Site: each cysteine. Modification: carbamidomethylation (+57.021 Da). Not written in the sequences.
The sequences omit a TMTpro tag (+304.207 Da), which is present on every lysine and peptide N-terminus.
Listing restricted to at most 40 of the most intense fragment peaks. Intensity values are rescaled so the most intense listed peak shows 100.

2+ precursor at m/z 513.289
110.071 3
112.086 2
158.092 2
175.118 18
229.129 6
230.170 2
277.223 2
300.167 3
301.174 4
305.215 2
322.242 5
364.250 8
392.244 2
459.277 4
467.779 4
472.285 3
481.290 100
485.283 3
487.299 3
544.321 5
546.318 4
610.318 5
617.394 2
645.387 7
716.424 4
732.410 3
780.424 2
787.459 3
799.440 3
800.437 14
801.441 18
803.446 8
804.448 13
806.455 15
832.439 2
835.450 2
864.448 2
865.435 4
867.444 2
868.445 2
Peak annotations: 112.086 = Imm-R-NH3 | 158.092 = y1-NH3+ | 175.118 = y1+ | 229.129 = y2-NH3+ | 300.167 = y3-NH3+ | 305.215 = whole tag | 364.250 = a1+ | 392.244 = b1+ | 481.290 = precursor-CH4SO++ | 487.299 = y5+ | 546.318 = b3-CH4SO+ | 610.318 = b3+ | 645.387 = b4-CH4SO+ | 716.424 = b5-CH4SO+ | 780.424 = b5+ | 787.459 = b6-CH4SO+
Possible identities: {"SM[Oxidation]AVAAR": 0.99}
Modified residues: oxidation on M2
Calculated mass: 1024.5660 Da
Share of listed intensity explained: 58%

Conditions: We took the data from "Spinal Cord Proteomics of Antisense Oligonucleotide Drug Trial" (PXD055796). The sample derives from Homo sapiens. The sample: run type: fraction series; material: spinal cord tissue; extract: high-pH reversed-phase peptide fraction; fraction: 60. Cleaved with trypsin. Instrument: Orbitrap Astral; fragmentation: HCD.